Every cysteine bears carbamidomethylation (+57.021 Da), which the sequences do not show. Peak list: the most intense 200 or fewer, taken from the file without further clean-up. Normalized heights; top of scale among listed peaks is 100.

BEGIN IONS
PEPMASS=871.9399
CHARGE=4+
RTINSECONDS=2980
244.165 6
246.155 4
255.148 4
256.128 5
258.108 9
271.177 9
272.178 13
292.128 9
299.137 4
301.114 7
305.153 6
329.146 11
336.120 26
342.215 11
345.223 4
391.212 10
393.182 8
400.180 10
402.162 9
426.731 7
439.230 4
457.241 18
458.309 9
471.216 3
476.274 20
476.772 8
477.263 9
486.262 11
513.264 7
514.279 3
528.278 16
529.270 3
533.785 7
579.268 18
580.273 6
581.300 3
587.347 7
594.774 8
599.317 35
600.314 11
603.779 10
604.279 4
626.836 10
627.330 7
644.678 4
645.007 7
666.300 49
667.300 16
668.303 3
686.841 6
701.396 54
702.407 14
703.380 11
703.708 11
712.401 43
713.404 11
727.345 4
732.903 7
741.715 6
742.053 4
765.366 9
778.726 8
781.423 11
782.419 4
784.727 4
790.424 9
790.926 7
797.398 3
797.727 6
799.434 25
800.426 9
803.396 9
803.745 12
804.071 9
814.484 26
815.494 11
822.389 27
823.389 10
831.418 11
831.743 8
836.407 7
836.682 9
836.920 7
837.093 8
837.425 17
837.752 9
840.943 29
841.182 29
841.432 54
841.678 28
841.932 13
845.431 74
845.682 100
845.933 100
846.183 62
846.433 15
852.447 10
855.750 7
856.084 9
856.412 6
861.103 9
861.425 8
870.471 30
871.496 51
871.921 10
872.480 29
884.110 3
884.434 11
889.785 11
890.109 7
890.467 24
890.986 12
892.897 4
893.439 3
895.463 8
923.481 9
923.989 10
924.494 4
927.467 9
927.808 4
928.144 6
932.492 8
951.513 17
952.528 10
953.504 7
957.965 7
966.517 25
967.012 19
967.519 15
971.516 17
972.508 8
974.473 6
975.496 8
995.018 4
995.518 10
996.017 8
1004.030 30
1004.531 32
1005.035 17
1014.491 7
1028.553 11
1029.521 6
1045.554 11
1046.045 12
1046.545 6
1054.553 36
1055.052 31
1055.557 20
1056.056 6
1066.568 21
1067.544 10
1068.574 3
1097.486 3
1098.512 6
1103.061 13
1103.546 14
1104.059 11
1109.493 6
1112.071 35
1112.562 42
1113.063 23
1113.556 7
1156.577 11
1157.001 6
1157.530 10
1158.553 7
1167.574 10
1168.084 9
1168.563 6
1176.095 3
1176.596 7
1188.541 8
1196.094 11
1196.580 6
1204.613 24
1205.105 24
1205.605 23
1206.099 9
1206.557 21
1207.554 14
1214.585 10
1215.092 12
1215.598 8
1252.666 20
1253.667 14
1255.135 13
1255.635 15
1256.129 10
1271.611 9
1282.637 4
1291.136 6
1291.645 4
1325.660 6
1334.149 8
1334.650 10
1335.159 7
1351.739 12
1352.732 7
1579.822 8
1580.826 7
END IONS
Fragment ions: no ion series assigned
Candidates: no reliable match
Observed mass: 3483.730 Da

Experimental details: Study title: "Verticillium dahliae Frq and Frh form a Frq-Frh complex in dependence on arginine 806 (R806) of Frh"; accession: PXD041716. In terms of species, the sample is from Verticillium dahliae JR2. The study tests whether the clock proteins Frq and Frh of the plant pathogenic fungus Verticillium dahliae form a complex, and whether this depends on arginine 806 of Frh. GFP pull-downs from strains expressing Frh-GFP or Frh(R806H)-GFP were compared with a wild-type control carrying free GFP, in three biological replicates. The sample: strain: JR2; material: mycelium; medium: simulated xylem medium (liquid); time: 2 days. The digest was prepared with trypsin. The instrument was Q Exactive HF, and the fragmentation method was HCD.